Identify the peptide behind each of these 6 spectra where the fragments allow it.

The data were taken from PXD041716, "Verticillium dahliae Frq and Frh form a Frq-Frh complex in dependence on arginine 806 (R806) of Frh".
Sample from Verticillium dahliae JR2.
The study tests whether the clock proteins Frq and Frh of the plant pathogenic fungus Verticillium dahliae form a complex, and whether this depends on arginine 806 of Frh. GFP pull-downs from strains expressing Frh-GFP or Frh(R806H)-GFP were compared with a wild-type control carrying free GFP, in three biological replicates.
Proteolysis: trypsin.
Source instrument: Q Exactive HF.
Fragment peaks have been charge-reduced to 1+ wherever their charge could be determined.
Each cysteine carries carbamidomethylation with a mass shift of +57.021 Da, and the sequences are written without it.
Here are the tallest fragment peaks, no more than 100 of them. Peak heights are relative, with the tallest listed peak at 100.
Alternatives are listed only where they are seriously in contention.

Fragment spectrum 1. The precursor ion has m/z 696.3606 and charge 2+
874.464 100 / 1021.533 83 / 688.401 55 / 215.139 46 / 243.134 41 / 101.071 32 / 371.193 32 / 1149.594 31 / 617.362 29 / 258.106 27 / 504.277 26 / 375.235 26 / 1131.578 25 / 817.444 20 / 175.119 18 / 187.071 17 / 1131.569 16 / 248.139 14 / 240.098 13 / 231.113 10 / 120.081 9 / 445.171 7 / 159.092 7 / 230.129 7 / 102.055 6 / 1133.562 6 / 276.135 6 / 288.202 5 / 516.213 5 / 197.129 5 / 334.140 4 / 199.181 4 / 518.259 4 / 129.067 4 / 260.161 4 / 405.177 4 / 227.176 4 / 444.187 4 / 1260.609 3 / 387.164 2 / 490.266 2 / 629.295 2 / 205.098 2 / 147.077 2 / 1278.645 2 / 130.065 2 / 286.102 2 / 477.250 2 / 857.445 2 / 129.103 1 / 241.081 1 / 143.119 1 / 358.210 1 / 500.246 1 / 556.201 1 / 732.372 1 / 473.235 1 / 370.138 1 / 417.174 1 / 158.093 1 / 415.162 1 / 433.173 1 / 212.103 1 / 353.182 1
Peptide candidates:
#1 LEQFGEALESIR, probability 99%
Cleavages seen: 11 of 11; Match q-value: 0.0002
Matched peaks: imm(Q) 101.07, imm(E) 102.06, imm(F) 120.08, y1-NH3 158.09, y1 175.12, internal-GE 187.07, internal-FG 205.10, a2 215.14, internal-EQ-H2O 240.10, b2 243.13, internal-QF-CO 248.14, internal-EQ 258.11, internal-QF 276.14, y2 288.20, internal-FGE 334.14, b3-H2O 353.18, y3-NH3 358.21, b3 371.19, y3 375.24, internal-EQF-H2O 387.16, internal-EQF 405.18, a4 490.27, b4-H2O 500.25, y4 504.28, b4 518.26, y5 617.36, y6 688.40, y7 817.44, y8-NH3 857.45, y8 874.46, y9 1021.53, y10-H2O 1131.58, y10 1149.59, y11 1278.65

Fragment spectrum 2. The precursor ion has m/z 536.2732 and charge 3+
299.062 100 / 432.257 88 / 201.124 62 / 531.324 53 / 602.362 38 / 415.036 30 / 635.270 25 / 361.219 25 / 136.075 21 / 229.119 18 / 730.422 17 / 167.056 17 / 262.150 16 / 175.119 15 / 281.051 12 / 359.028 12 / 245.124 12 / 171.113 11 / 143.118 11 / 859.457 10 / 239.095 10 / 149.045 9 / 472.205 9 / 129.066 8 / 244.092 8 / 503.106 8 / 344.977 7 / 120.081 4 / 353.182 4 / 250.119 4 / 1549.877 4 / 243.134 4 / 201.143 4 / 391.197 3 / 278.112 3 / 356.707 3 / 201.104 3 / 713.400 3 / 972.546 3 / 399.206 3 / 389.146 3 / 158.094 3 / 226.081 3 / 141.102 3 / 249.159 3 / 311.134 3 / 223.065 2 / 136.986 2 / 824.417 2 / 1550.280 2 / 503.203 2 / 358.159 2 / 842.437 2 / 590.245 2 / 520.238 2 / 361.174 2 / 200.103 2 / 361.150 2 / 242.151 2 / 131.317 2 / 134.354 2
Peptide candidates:
#1 DLENYLEQAVAVSR, probability 99%
Cleavages seen: 12 of 13; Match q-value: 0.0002
Matched peaks: imm(Y) 136.08, internal-AV-CO 143.12, y1-NH3 158.09, internal-AV 171.11, y1 175.12, internal-QA 200.10, a2 201.12, internal-EN-H2O 226.08, b2 229.12, internal-AVA 242.15, internal-LE 243.13, internal-EN 244.09, y2-NH3 245.12, internal-NY-CO 250.12, y2 262.15, internal-NY 278.11, y7-H2O 2+ 356.71, b3 358.16, y3 361.22, internal-NYL 391.20, y4 432.26, b4 472.21, internal-LENY 520.24, y5 531.32, y6 602.36, b5 635.27, y7-NH3 713.40, y7 730.42, y8-NH3 842.44, y8 859.46, y9 972.55

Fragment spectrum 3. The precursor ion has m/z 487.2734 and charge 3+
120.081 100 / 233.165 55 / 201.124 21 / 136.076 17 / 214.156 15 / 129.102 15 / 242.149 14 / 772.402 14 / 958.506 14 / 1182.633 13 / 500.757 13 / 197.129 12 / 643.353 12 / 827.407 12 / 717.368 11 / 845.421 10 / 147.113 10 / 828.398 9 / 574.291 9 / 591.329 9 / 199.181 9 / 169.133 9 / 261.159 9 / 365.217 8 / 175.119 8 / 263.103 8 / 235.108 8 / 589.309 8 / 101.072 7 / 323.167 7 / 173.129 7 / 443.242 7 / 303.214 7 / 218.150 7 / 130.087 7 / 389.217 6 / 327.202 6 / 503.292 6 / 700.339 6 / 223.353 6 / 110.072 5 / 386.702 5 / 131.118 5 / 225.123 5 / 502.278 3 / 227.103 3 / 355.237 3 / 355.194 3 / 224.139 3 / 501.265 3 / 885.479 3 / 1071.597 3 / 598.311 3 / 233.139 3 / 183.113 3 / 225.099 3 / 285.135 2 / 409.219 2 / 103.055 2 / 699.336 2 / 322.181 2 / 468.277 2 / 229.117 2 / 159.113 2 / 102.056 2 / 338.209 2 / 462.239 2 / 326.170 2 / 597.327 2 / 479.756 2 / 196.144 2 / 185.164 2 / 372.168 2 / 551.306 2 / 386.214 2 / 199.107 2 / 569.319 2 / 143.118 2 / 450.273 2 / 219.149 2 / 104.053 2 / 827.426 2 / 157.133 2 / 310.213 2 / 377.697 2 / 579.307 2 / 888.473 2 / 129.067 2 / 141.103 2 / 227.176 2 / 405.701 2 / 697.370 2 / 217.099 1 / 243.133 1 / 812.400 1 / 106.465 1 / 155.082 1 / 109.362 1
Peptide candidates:
#1 FIQLLQQSHFAK, probability 99%
Cleavages seen: 10 of 11; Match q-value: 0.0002
Matched peaks: imm(Q) 101.07, imm(H) 110.07, imm(F) 120.08, y1-H2O 129.10, y1-NH3 130.09, y1 147.11, y3 2+ 183.11, internal-LL-CO 199.18, y2-NH3 201.12, internal-IQ-CO 214.16, y2 218.15, internal-SH 225.10, internal-LL 227.18, a2 233.17, internal-IQ 242.15, y4-NH3 2+ 243.13, b2 261.16, internal-HF 285.14, internal-IQL 355.24, y3 365.22, internal-SHF 372.17, b3 389.22, y8 2+ 479.76, y4 502.28, y5 589.31, y10-H2O 2+ 591.33, y6-NH3 700.34, y6 717.37, y7-H2O 827.41, y7-NH3 828.40, y7 845.42, y8 958.51, y9 1071.60, y10-NH3 1182.63

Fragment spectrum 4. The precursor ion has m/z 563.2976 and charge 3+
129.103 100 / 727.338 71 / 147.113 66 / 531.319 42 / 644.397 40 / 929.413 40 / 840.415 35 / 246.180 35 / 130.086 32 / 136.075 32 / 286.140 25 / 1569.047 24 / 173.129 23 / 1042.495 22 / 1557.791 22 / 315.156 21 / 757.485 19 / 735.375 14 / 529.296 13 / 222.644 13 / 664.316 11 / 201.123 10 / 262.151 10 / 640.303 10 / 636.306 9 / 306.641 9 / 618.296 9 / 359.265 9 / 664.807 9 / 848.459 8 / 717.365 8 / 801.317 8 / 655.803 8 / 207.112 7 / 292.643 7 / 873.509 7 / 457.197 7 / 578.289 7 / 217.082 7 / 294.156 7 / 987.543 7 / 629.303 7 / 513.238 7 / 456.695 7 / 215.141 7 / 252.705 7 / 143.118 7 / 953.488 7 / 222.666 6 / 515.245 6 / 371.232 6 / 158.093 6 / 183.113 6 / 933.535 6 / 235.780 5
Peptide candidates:
#1 HGVSPGTVLLSYNTSR, probability 90%
Cleavages seen: 7 of 15; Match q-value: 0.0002
Matched peaks: imm(Y) 136.08, y1-NH3 158.09, y2 262.15, b3 294.16, b7-H2O 618.30, b7 636.31, y5 640.30, b8-H2O 717.37, y6 727.34, b8 735.38, y7 840.42, b9 848.46, y8 953.49

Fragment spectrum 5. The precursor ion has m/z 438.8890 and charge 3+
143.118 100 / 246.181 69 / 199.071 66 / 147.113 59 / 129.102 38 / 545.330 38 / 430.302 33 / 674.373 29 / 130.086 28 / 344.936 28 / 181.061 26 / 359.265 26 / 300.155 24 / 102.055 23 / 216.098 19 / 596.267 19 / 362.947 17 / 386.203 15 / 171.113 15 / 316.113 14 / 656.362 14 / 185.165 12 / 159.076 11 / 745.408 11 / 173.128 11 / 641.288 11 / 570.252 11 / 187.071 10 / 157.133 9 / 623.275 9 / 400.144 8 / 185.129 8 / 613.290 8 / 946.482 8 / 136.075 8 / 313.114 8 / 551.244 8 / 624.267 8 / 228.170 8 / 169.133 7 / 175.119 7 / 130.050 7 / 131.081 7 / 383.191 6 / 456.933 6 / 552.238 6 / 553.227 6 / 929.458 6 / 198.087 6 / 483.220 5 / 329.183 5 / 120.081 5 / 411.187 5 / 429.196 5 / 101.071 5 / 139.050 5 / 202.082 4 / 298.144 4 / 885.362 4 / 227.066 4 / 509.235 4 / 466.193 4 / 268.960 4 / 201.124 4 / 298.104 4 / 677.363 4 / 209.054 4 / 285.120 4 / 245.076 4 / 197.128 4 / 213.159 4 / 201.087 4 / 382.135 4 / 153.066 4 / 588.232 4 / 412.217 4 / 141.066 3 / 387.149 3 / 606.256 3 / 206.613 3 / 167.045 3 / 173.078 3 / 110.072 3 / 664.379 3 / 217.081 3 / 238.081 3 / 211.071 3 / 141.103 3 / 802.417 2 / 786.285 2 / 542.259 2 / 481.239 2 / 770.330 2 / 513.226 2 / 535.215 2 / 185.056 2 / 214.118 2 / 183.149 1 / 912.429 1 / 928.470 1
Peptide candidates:
#1 ADEPASADQAIVK, probability 65%
#2 ADEPASAQDAIVK, probability 35%
These differ by one swap of neighbours.
Matched peaks (first sequence): imm(Q) 101.07, imm(E) 102.06, y1-H2O 129.10, y1-NH3 130.09, y1 147.11, a2 159.08, b2 187.07, y2-H2O 228.17, y2 246.18, b3-H2O 298.10, b3 316.11, y3 359.27, y4 430.30, b5-H2O 466.19, b6-H2O 553.23, internal-PASADQ 570.25, b7-H2O 624.27, y6-NH3 656.36, b9 885.36

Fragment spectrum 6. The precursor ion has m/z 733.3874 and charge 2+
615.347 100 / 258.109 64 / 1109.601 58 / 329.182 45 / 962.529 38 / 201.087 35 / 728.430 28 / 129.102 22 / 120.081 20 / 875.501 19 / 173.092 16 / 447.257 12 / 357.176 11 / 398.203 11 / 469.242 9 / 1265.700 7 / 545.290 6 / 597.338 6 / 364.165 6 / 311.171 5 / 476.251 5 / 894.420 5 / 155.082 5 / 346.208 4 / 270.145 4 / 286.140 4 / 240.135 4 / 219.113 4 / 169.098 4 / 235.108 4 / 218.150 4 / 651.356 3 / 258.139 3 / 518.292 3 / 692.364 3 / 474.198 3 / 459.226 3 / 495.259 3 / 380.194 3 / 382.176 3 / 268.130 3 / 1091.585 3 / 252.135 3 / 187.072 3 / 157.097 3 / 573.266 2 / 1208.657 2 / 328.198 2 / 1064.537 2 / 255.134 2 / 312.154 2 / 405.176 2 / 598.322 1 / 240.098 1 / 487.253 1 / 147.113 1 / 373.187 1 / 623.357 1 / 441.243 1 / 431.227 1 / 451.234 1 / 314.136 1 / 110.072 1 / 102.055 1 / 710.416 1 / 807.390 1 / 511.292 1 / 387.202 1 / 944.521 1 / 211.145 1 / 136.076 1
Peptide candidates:
#1 AEGVFSFLPATQAK, probability 99%
Cleavages seen: 12 of 13; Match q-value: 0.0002
Matched peaks: imm(E) 102.06, imm(F) 120.08, y1-H2O 129.10, y1 147.11, internal-GV 157.10, internal-PA 169.10, a2 173.09, internal-EG 187.07, b2 201.09, internal-LP 211.15, y2 218.15, internal-FS 235.11, b3-H2O 240.10, internal-PAT-H2O 252.14, b3 258.11, internal-EGV-H2O 268.13, internal-PAT 270.15, internal-EGV 286.14, y3-H2O 328.20, y3-NH3 329.18, y3 346.21, b4 357.18, internal-FSF-H2O 364.17, internal-FSF 382.18, internal-PATQ 398.20, y4 447.26, internal-PATQA 469.24, internal-FSFL 495.26, y5 518.29, b6-H2O 573.27, y6-H2O 597.34, y6-NH3 598.32, y6 615.35, y7-H2O 710.42, y7 728.43, y8 875.50, y9-H2O 944.52, y9 962.53, y10-H2O 1091.59, y10 1109.60, y11 1208.66, y12 1265.70